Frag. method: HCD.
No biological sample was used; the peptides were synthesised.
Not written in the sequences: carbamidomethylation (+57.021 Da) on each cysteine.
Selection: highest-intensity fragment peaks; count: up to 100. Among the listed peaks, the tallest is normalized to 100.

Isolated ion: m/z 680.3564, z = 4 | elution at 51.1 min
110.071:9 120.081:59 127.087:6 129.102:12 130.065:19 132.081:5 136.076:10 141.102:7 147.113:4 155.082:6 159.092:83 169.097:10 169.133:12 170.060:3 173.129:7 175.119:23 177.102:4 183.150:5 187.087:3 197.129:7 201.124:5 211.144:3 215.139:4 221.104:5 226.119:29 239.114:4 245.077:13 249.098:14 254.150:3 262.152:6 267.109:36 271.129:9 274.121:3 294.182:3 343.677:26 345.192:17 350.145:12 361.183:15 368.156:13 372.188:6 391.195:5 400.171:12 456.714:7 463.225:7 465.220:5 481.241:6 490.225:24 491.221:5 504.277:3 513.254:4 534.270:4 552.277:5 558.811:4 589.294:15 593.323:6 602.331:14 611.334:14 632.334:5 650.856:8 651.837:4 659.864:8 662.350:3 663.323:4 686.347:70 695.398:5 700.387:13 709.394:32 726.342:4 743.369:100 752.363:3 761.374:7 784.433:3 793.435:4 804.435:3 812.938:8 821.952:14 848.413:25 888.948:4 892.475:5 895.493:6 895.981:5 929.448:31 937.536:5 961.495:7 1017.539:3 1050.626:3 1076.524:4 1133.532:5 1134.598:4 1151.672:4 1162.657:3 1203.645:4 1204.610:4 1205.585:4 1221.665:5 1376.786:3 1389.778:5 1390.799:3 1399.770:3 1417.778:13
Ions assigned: 175.119 is y1; 361.183 is y3; 490.225 is y4; 589.294 is y5; 686.347 is y6; 343.677 is y6++; 743.369 is y7; 372.188 is y7++; 929.448 is y8; 1076.524 is y9; 1133.532 is y10; 267.109 is b2; 368.156 is b3; 481.241 is b4; 552.277 is b5; 752.363 is b7; 1221.665 is b11; 611.334 is b11++; 659.864 is b12++; 1417.778 is b13; 709.394 is b13++; 793.435 is b15++; 821.952 is b16++; 726.342 is y7-NH3; 456.714 is y8-NH3++; 249.098 is b2-H2O; 350.145 is b3-H2O; 463.225 is b4-H2O; 534.270 is b5-H2O; 558.811 is b10-H2O++; 1203.645 is b11-H2O; 602.331 is b11-H2O++; 650.856 is b12-H2O++; 1399.770 is b13-H2O; 700.387 is b13-H2O++; 812.938 is b16-H2O++; 239.114 is a2; 1389.778 is a13; 127.087 is int(GP-CO); 141.102 is int(PA-CO); 155.082 is int(GP); 169.097 is int(PA); 169.133 is int(PV-CO); 173.129 is int(LS-CO); 197.129 is int(PV); 201.124 is int(LS); 215.139 is int(TL); 226.119 is int(PAG); 254.150 is int(GPV); 294.182 is int(PVP); 110.071 is imm H; 120.081 is imm F; 159.092 is imm W
Best match: EHTLAEALRLSPVPAGFWGPVEADR (0.99)
Molecular formula: C123H188N34O36
Calculated monoisotopic mass: 2717.3925 Da
Mass error: +1.4 ppm
Matched intensity: 74%
Backbone bonds with an ion: 17 of 24
Neutral mass: 2717.396 Da
Order taken from the database: E1-H2, E6-A7, L8-S11, P14-A15, A23-D24